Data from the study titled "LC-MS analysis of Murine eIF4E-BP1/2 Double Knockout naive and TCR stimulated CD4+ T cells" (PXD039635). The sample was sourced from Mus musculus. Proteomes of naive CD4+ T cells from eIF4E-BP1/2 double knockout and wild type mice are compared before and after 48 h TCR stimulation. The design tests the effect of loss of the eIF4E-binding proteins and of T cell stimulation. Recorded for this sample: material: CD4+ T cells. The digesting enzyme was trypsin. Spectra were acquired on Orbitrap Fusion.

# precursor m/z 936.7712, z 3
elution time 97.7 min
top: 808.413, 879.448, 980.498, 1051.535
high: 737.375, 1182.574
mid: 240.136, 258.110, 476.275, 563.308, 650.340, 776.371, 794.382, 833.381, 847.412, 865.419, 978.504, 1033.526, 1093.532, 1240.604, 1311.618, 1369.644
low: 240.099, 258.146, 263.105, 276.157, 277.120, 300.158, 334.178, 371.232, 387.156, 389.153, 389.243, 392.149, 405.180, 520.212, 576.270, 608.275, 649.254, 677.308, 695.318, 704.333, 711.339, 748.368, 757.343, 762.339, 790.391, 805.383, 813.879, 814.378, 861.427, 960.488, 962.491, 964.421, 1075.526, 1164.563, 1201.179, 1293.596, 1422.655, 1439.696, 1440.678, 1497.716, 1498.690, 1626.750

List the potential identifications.
EKLC[+58.0055]YVALDFEQEMATAASSSSLEK
Reliability: 99%

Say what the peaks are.
276.157 → y_2 +EK
389.243 → y_3 +L
476.275 → y_4 +S
563.308 → y_5 +S
650.340 → y_6 +S
737.375 → y_7 +S
808.413 → y_8 +A
879.448 → y_9 +A
980.498 → y_10 +T
1051.535 → y_11 +A
1182.574 → y_12 +M
1311.618 → y_13 +E
258.146 → b_2 +EK
371.232 → b_3 +L
695.318 → b_5 +C[+58.0055]Y
794.382 → b_6 +V
865.419 → b_7 +A
978.504 → b_8 +L
1093.532 → b_9 +D
1240.604 → b_10 +F
1369.644 → b_11 +E
1497.716 → b_12 +Q
1626.750 → b_13 +E
813.879 → b_13(2+)
962.491 → y_10-18
1033.526 → y_11-18
1164.563 → y_12-18
1422.655 → y_14-17
711.339 → y_14-18(2+)
240.136 → b_2-18
677.308 → b_5-18
776.371 → b_6-18
847.412 → b_7-18
960.488 → b_8-18
1075.526 → b_9-18
240.099 → internal-EQ-18
258.110 → internal-EQ
263.105 → internal-DF
277.120 → internal-FE
300.158 → internal-ALD
334.178 → internal-YVA
387.156 → internal-EQE
389.153 → internal-QEM
392.149 → internal-DFE
405.180 → internal-FEQ
520.212 → internal-DFEQ
814.378 → b_13(2+)+i

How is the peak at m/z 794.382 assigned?
The annotation at m/z 794.382 is b_6, which stands for the first 6 residues (EKLCYV), charge 1+.

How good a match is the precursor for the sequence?
Compared with the calculated m/z (936.7700), the error amounts to +1.3 ppm.

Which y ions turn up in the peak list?
y2, y3, y4, y5, y6, y7, y8, y9, y10, y11, y12 and y13.